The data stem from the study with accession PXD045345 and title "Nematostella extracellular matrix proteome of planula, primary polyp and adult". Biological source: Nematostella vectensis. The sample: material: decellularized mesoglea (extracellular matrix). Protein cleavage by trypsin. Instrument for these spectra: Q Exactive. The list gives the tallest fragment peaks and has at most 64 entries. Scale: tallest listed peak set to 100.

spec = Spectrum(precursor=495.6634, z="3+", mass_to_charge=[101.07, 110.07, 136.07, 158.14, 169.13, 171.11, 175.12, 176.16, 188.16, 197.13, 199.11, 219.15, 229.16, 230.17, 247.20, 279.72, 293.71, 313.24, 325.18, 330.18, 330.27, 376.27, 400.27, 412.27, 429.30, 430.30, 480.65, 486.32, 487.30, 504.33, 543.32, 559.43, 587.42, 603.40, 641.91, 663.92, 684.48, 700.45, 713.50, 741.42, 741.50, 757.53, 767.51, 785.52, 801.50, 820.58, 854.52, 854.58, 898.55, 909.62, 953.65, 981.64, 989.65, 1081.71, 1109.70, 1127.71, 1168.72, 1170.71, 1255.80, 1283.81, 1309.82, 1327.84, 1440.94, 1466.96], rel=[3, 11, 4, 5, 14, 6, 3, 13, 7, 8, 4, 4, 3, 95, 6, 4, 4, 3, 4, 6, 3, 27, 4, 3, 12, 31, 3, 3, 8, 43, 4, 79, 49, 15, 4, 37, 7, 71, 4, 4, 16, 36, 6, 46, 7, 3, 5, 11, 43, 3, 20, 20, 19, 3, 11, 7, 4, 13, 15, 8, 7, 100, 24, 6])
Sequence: (tmt)-K(tmt)PTPVQK(tmt) [99%]
Modified residues: a TMT 6/10/11-plex tag on the N-terminus, a TMT 6/10/11-plex tag on K1 and a TMT 6/10/11-plex tag on K7
Monoisotopic mass: 1483.9695 Da
Error: -0.7 ppm
Share of listed intensity explained: 60%
Precursor neutral mass: 1483.968 Da
What each peak is:
230.17  whole tag
559.43  a1
700.45  y4
587.42  b1
785.52  b3
504.33  y2
898.55  y6
757.53  a3
376.27  y1
981.64  b5
953.65  a5
603.40  y3
169.13  internal PV-CO
1109.70  b6
487.30  y2-NH3
197.13  internal PV
684.48  b2
801.50  y5
767.51  b3-H2O
171.11  internal PT-CO
199.11  internal PT
325.18  internal PVQ
101.07  Imm-Q
486.32  y2-H2O
1081.71  a6